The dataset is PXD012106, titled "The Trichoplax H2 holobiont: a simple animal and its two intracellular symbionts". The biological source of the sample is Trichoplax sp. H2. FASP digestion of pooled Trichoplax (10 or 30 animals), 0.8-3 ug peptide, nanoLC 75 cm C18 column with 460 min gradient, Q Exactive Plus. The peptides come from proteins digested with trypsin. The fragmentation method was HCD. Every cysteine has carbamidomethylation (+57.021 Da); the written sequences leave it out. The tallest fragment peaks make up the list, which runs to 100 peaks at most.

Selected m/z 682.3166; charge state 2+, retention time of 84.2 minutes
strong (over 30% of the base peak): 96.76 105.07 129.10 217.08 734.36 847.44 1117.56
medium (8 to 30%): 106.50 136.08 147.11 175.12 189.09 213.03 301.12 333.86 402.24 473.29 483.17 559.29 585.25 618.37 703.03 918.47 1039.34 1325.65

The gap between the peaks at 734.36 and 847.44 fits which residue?
Delta = 113.08; match: leucine or isoleucine (L/I) (residue mass 113.08).

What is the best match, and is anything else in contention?
SEDNAICTAGVAR, 0.99

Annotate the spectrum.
{"847.44": "y8+", "734.36": "y7+", "217.08": "b2+", "918.47": "y9+", "189.09": "a2+", "402.24": "y4+", "175.12": "y1+", "473.29": "y5+"}

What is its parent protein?
WD repeat-containing protein 19 (TRIADDRAFT_32674, B3SBC2, Trichoplax adhaerens), residues 809 to 821.